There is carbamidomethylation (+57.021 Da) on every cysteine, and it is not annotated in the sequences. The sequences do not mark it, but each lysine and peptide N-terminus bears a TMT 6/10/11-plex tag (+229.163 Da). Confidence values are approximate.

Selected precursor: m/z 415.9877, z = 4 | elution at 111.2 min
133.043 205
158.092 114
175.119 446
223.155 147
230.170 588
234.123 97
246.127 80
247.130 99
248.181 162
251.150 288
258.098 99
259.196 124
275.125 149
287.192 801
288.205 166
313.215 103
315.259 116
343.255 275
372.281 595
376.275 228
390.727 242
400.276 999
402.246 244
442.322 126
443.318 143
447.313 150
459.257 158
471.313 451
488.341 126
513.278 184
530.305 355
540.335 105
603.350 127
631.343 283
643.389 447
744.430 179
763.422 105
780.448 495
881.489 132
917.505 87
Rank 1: GLACLHHLQNLR
Confidence in the match: 99%
Modified residues: only the fixed ones | Matched intensity: 83% | Bonds covered: 11 of 11 | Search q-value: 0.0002 | Measured neutral mass: 1659.922 Da
Peak annotations:
immonium C(cam) 133.043
y1-17 158.092
y1 175.119
internal LH-28 223.155
tag ion 230.170
internal HH-28 247.130
internal LH 251.150
a1 259.196
internal HH 275.125
b1 287.192
y2 288.205
a2 372.281
y6^2 390.727
b2 400.276
y3 402.246
a3 443.318
y7^2 459.257
b3 471.313
y4-17 513.278
y4 530.305
a4 603.350
b4 631.343
y5 643.389
b5 744.430
y6-17 763.422
y6 780.448
b6 881.489
y7 917.505

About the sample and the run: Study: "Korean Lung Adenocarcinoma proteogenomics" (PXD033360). The sample material stems from Homo sapiens. Recorded for this sample: material: lung tissue; clinical group: never-smoker lung adenocarcinoma without EGFR or ALK alteration; extract: tryptic peptides, high-pH reversed-phase fraction, global proteome; fraction: 16. The proteins had been digested by trypsin. Acquisition: HCD on Q Exactive.